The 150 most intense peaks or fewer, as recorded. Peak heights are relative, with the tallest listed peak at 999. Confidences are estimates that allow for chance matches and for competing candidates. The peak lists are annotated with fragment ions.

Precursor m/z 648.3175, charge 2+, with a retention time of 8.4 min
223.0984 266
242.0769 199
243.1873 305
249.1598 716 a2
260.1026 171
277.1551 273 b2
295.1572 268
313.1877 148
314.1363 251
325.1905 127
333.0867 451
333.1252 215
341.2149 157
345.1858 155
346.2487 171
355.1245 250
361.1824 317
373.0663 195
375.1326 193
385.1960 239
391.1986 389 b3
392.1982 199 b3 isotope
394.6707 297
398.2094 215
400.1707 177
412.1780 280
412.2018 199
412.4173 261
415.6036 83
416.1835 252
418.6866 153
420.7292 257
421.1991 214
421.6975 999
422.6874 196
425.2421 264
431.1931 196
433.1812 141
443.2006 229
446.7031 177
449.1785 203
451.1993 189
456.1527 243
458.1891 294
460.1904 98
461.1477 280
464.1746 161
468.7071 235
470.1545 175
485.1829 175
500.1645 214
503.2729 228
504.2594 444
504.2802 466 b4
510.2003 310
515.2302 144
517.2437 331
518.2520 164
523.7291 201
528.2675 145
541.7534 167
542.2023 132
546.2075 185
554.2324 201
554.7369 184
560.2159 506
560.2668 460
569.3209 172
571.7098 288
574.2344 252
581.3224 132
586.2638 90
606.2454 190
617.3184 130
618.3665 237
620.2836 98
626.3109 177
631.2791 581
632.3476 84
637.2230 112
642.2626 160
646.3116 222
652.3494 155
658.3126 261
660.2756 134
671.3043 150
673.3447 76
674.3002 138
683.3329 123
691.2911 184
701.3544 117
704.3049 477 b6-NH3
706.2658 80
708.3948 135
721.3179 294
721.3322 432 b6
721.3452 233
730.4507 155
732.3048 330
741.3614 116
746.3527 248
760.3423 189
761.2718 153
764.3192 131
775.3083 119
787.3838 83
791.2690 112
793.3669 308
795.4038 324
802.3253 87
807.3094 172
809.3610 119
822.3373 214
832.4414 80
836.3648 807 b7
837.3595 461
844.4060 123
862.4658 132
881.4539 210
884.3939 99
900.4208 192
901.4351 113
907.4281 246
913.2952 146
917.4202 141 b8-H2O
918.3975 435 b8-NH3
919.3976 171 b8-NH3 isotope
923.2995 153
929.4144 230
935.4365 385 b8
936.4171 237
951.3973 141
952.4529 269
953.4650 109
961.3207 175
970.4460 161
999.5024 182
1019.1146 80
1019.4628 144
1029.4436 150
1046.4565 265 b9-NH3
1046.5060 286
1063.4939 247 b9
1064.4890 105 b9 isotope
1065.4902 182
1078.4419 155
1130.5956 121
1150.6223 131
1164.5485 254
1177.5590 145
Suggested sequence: YINIGC[Carbamidomethyl]DVQIT (0.99)
PTMs: carbamidomethylation on C6; Molecular formula: C56H90N14O19S; Theoretical neutral mass: 1294.6227 Da; Error: -1.8 ppm; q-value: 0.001; Specificity: one end was not made by the enzyme

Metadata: Biological source: Acetivibrio thermocellus DSM 2360. Protein digestion was performed with trypsin. What were the spectra measured on? timsTOF HT.